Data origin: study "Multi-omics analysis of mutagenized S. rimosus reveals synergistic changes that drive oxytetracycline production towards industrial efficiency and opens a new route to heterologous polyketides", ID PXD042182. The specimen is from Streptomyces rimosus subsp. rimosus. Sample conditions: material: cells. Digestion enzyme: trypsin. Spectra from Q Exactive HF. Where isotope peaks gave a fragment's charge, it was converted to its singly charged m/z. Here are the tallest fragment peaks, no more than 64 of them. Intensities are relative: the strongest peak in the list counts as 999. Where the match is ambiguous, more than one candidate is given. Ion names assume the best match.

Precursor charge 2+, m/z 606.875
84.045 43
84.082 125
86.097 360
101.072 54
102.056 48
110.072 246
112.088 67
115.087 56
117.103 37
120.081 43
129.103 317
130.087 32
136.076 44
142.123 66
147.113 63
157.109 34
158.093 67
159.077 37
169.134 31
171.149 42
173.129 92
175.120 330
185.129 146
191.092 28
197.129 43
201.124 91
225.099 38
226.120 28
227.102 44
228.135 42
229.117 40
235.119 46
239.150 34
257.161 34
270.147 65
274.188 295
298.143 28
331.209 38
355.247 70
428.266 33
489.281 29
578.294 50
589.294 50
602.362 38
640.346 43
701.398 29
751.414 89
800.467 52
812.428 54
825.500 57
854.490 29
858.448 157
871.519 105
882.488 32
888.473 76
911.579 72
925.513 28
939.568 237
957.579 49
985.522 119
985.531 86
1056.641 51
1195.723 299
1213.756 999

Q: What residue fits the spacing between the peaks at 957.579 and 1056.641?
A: The gap equals 99.062 and corresponds to valine (V), which has a residue mass of 99.068.

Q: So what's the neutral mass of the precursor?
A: 1211.735 Da, i.e. (m/z − 1.00728) × 2.

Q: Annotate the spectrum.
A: 175.120 -> y1 +R, 274.188 -> y2 +V, 957.579 -> y8, 1056.641 -> y9 +V, 355.247 -> b3 +RVV, 939.568 -> b8, 157.109 -> y1-H2O, 158.093 -> y1-NH3, 257.161 -> y2-NH3, 239.150 -> b2-NH3, 84.045 -> E-H2O immonium, 86.097 -> L/I immonium, 101.072 -> Q immonium, 102.056 -> E immonium, 112.088 -> R-NH3 immonium

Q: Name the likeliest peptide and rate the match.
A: RVVQLLTEVR (confident)

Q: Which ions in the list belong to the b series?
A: b3 and b8.

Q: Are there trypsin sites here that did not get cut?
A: Missed cleavages: 1; C-terminal to R1.

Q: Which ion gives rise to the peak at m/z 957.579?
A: The ion y8 gives the peak at m/z 957.579; it corresponds to the last 8 residues (VQLLTEVR), charge 1+.